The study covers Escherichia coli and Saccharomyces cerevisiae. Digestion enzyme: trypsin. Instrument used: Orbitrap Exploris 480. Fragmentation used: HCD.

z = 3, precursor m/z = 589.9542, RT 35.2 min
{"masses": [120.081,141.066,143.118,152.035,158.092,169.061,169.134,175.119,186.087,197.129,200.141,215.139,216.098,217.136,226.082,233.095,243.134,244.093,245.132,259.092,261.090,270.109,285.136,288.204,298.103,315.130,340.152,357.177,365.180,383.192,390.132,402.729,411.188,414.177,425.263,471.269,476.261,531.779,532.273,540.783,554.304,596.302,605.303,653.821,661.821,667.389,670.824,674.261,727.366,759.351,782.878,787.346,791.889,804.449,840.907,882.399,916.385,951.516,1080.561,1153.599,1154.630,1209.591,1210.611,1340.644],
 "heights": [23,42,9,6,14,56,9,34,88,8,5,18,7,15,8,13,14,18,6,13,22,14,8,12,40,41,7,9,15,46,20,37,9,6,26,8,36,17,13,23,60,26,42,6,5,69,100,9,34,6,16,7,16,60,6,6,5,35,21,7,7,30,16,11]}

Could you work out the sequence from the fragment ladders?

The precursor, m/z 589.9542 with charge state 3+, has neutral mass 1766.841 Da.

Starting from water plus a proton (19.018), the y series reads from the C-terminus:
y1 175.119: +156.101 = R
y2 288.204: +113.085 = L/I
y3 425.263: +137.059 = H
y4 554.304: +129.041 = E
y5 667.389: +113.085 = L/I
y6 804.449: +137.060 = H
y7 951.516: +147.067 = F
y8 1080.561: +129.045 = E
y9 1209.591: +129.030 = E
y10 1340.644: +131.053 = M
Remaining mass between the last y ion and MH+: 427.20 = an unread stretch

b ions: N-terminus first, starting mass one proton (1.007):
b2 186.087: +185.080 = possibly A + N, or G + Q (order not shown)
b3 315.130: +129.043 = E

b 315.130 plus y 1340.644 differs from the neutral mass plus two protons by 113.08 = L/I

Partial sequence: [185.080 Da]ELMEEFHLEHLR. L stands for leucine or isoleucine, which have the same mass.

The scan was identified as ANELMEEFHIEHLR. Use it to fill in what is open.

- AN: calculated 185.080, observed 185.080
The peptide's calculated mass is 1766.841 Da.

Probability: 99%
Ions assigned:
120.081,Imm-F
158.092,a2
169.061,b2-NH3
175.119,y1
186.087,b2
215.139,EL-CO internal
216.098,NE-CO internal
217.136,LM-CO internal
226.082,NE-H2O internal
233.095,ME-CO internal
243.134,EL internal
244.093,NE internal
245.132,LM internal
259.092,EE internal
261.090,ME internal
285.136,FH internal
288.204,y2
298.103,b3-NH3
315.130,b3
357.177,NEL internal
390.132,MEE internal
402.729,y6^2+
411.188,b4-NH3
414.177,EFH internal
425.263,y3
476.261,y7^2+
531.779,y8-H2O^2+
532.273,y8-NH3^2+
540.783,y8^2+
554.304,y4
596.302,y9-H2O^2+
605.303,y9^2+
661.821,y10-H2O^2+
667.389,y5
670.824,y10^2+
727.366,y11^2+
782.878,y12-H2O^2+
791.889,y12^2+
804.449,y6
951.516,y7
1080.561,y8
1209.591,y9
1340.644,y10